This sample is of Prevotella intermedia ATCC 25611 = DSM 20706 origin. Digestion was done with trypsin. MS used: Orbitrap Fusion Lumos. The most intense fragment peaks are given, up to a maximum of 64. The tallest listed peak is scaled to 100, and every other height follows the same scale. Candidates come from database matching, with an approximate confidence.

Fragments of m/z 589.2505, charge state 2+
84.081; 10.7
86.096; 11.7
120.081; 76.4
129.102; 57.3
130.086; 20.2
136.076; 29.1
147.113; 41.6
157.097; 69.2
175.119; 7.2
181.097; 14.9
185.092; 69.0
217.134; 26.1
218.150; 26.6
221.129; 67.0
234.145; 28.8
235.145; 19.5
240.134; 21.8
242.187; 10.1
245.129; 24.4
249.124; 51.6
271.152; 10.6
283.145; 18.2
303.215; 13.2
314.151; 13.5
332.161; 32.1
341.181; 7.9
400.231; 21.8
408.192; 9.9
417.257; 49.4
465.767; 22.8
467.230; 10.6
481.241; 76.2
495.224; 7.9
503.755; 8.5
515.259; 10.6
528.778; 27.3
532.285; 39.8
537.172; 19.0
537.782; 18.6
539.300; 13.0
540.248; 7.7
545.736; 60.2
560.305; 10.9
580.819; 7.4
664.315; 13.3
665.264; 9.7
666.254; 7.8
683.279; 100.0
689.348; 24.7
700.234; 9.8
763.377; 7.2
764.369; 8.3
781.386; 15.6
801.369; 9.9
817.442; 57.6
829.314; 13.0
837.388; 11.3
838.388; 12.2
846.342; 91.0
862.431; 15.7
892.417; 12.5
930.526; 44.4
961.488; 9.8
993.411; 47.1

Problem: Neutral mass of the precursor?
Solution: First m/z − 1.00728, then × 2: 1176.486 Da.

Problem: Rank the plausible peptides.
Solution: SPFYC[Trioxidation]DNRK
Confidence: good, 90%
Alternatives: none close

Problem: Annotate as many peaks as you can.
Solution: 84.081: immonium K-NH3; 120.081: immonium F; 129.102: y1-H2O+; 130.086: y1-NH3+; 136.076: immonium Y; 147.113: y1+; 157.097: a2+; 185.092: b2+; 217.134: internal-PF-CO; 245.129: internal-PF; 271.152: internal-NR; 303.215: y2+; 314.151: b3-H2O+; 332.161: b3+; 400.231: y3-NH3+; 408.192: internal-PFY; 417.257: y3+; 467.230: a4+; 495.224: b4+; 515.259: y4-NH3+; 532.285: y4+; 537.172: internal-C[Trioxidation]DNR; 545.736: y8++; 665.264: y5-H2O+; 666.254: y5-NH3+; 683.279: y5+; 829.314: y6-NH3+; 846.342: y6+; 993.411: y7+